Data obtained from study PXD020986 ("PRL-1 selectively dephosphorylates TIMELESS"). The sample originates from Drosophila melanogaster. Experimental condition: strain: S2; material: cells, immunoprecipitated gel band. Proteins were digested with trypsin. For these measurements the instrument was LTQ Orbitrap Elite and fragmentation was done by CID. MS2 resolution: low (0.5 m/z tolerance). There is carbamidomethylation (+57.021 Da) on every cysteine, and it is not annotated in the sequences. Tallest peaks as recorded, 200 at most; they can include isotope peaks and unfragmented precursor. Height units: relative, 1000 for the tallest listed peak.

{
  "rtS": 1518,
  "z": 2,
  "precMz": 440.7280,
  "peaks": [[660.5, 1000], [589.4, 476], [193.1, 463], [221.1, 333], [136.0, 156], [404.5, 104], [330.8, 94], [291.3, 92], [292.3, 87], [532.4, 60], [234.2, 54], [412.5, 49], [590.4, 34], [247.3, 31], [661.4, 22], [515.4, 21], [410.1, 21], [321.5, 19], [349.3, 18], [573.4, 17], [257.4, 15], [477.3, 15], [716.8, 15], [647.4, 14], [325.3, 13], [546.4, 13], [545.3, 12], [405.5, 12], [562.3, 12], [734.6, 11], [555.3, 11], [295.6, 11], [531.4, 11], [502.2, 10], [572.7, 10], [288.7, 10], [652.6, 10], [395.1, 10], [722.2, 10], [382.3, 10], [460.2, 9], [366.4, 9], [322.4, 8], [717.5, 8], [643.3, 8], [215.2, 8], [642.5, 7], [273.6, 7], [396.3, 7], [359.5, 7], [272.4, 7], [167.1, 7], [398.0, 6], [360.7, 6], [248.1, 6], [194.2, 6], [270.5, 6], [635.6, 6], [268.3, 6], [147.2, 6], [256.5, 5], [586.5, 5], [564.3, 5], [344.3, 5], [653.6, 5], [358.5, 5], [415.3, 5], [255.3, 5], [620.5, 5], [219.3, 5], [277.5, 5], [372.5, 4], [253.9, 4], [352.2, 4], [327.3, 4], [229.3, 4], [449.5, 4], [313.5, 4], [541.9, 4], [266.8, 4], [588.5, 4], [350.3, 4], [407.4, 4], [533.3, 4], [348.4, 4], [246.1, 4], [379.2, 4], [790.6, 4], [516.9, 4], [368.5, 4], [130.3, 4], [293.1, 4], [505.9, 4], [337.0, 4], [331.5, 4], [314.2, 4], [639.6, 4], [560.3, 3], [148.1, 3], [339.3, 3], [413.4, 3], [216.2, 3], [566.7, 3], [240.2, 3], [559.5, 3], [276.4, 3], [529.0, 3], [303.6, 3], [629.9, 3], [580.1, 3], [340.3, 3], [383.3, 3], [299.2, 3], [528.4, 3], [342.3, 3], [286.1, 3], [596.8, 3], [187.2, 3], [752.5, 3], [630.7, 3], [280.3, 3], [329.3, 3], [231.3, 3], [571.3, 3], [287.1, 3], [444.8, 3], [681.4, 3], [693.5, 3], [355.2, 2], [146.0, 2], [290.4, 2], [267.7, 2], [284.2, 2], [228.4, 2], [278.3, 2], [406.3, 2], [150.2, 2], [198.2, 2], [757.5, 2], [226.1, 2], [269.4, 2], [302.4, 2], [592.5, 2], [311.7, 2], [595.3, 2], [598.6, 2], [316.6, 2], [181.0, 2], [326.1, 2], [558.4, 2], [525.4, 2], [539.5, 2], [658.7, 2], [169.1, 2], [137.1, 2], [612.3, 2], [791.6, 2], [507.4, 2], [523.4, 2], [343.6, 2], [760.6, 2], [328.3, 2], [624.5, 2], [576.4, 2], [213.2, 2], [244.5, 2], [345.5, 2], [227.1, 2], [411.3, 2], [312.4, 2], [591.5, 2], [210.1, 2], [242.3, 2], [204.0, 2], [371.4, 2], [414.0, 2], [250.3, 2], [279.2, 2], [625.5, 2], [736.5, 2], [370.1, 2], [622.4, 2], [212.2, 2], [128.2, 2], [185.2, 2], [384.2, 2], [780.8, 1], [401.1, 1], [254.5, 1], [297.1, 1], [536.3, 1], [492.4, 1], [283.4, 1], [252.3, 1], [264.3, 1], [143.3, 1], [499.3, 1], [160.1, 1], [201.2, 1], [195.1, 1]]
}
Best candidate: GYAGQLGSK
Estimated confidence: 0.99
Molecular formula: C38H61N11O13; Theoretical neutral mass: 879.4450 Da; Error: -4.1 ppm; Intensity explained: 78%; Residues whose order the peaks leave open: S8-K9
Identified fragments:
- 660.5: y7
- 589.4: y6
- 193.1: a2
- 221.1: b2
- 136.0: imm. Y
- 404.5: y4
- 330.8: y7^2+
- 291.3: y3
- 292.3: b3
- 532.4: y5
- 234.2: y2
- 412.5: y8^2+
- 590.4: b6
- 661.4: y7 M+1
- 515.4: y5-NH3
- 405.5: y4 M+1
- 533.3: y5 M+1
- 591.5: b6 M+1